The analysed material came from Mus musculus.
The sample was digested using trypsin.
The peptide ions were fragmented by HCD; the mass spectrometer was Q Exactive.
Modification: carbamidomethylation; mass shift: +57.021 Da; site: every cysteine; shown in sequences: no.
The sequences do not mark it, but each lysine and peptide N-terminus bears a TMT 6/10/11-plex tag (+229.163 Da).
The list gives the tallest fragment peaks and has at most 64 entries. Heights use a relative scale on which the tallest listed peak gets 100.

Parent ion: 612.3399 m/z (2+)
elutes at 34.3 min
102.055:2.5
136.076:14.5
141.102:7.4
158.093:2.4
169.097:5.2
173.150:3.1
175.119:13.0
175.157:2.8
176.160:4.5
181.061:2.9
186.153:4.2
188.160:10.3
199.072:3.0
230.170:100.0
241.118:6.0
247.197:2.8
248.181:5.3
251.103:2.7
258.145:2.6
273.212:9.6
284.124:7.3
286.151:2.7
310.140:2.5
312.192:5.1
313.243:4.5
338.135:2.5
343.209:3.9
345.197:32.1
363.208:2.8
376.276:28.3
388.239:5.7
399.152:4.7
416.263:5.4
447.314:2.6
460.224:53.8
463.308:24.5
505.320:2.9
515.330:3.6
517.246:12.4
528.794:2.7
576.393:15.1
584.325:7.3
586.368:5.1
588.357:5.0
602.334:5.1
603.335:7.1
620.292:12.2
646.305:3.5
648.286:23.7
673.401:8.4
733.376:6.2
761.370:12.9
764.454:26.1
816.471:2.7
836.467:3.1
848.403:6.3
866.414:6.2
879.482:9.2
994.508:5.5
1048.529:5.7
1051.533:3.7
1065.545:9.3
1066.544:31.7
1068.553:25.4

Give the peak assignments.
376.276 -> y1 +K | 463.308 -> y2 +S | 576.393 -> y3 +L | 764.454 -> y5 +GM | 879.482 -> y6 +D | 345.197 -> b1 +D | 460.224 -> b2 +D | 517.246 -> b3 +G | 648.286 -> b4 +M | 761.370 -> b5 +L | 848.403 -> b6 +S | 620.292 -> a4 | 733.376 -> a5 | 603.335 -> parent-H2O++ | 230.170 -> intact tag

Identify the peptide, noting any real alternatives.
{"DDGMLSK": 0.99}

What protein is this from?
Complement C3 (C3, P01027), residues 1498 to 1504.